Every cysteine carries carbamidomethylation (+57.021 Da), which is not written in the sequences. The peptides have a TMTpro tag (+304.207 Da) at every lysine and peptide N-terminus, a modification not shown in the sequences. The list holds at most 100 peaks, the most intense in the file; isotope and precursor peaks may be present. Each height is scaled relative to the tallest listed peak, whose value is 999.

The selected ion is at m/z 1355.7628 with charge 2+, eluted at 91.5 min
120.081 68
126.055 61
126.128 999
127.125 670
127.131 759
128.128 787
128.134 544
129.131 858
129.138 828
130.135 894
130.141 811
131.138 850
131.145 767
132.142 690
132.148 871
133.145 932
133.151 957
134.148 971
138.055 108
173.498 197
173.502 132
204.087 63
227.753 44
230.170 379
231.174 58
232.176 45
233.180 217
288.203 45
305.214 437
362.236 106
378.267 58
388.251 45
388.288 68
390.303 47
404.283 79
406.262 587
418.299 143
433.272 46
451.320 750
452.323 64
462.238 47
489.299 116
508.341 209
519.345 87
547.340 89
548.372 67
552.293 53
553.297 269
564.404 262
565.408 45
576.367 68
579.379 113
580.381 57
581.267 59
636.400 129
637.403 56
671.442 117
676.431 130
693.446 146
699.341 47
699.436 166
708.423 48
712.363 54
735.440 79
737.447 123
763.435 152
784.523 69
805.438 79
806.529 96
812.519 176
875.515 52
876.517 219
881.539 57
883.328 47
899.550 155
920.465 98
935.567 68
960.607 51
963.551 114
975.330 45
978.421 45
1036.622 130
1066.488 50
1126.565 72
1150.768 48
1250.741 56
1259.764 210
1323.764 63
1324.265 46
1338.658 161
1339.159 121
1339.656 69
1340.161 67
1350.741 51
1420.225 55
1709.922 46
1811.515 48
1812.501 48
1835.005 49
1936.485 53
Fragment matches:
y(1)	451.320
y(2)	564.404
y(3)	693.446
y(4)	806.529
y(5)	935.567
y(6)	1036.622
y(8)	1250.741
y(14)	1835.005
b(1)	406.262
b(2)	553.297
b(4)	763.435
b(5)	876.517
b(6)	963.551
b(2)-CH4SO	489.299
b(4)-CH4SO	699.436
b(5)-CH4SO	812.519
b(6)-CH4SO	899.550
a(1)	378.267
a(4)	735.440
p-CH4SO²⁺	1323.764
whole tag	305.214
reporter ion	126.128
reporter ion	127.125
reporter ion	127.131
reporter ion	128.128
reporter ion	128.134
reporter ion	129.131
reporter ion	129.138
reporter ion	130.135
reporter ion	130.141
reporter ion	131.138
reporter ion	131.145
reporter ion	132.142
reporter ion	132.148
reporter ion	133.145
reporter ion	133.151
reporter ion	134.148
y(1)+i	452.323
y(2)+i	565.408
p-CH4SO²⁺+i	1324.265
Peptide: TM(+15.99)PILSPGNTQTLTELELK, 0.99
Mods: oxidation on M2; Chemical formula: C107[13C]14H206N24[15N]4O38S; Calculated mass: 2709.5120 Da; Precursor mass error: -0.3 ppm; Matched intensity: 77%; Bond coverage: 12 of 18; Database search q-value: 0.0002; Order taken from the database: P3-I4, P7-Q11, T12-L13

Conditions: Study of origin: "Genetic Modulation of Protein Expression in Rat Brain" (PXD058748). The sample material stems from Rattus norvegicus. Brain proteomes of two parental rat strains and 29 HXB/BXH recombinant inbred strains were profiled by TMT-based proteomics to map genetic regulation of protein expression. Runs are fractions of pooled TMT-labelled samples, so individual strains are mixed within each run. Sample details: material: whole brain. Proteins were subjected to digestion with trypsin. Fragmentation by HCD; spectra measured on Orbitrap Fusion.